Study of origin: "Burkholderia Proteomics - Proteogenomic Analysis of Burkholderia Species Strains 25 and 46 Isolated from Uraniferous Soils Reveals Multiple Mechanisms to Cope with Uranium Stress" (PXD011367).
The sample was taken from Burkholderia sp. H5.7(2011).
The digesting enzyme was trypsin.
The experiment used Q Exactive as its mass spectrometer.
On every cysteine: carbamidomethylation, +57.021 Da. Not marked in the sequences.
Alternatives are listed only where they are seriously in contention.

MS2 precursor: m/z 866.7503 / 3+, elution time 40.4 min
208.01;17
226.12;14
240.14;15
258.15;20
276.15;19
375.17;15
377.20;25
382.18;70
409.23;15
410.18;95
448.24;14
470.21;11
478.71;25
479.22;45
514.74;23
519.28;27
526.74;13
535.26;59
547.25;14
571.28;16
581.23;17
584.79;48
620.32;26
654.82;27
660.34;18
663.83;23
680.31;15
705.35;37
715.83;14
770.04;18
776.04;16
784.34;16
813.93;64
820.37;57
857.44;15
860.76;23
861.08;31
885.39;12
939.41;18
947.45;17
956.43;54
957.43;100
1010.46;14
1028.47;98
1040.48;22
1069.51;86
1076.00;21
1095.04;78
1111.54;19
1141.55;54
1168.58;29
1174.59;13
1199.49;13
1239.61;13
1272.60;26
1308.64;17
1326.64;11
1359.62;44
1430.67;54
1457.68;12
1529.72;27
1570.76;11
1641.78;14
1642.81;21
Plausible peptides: {"SGQHPYNTALVAAM(+15.99)IAHDGEAATEK": "99%"}
Mods: oxidation on M14
Calculated mass: 2597.2180 Da
Error: +4.3 ppm
Explained intensity: 84%
Backbone bonds with an ion: 17 of 24
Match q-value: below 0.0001
Observed mass: 2597.229 Da
Matched peaks: 258.15 (y2-H2O) | 276.15 (y2) | 375.17 (int. PYN) | 377.20 (y3) | 382.18 (a4) | 410.18 (b4) | 448.24 (y4) | 470.21 (b9-NH3^2+) | 478.71 (b9^2+) | 479.22 (y9^2+) | 514.74 (y10^2+) | 519.28 (y5) | 526.74 (b10-NH3^2+) | 535.26 (b10^2+) | 547.25 (int. PYNTA) | 571.28 (y11^2+) | 584.79 (b11^2+) | 620.32 (b12^2+) | 660.34 (int. PYNTAL) | 680.31 (y13^2+) | 705.35 (y7) | 715.83 (y14^2+) | 776.04 (y22^3+) | 784.34 (b7) | 820.37 (y8) | 857.44 (y17^2+) | 861.08 (p-NH3^3+) | 885.39 (b8) | 939.41 (b9-NH3) | 947.45 (b18^2+) | 956.43 (b9) | 957.43 (y9) | 1010.46 (y10-H2O) | 1028.47 (y10) | 1040.48 (b20^2+) | 1069.51 (b10) | 1076.00 (b21^2+) | 1095.04 (y21^2+) | 1111.54 (b22^2+) | 1141.55 (y11) | 1168.58 (b11) | 1239.61 (b12) | 1359.62 (y13) | 1430.67 (y14) | 1457.68 (b14) | 1529.72 (y15) | 1570.76 (b15) | 1641.78 (b16) | 1642.81 (y16)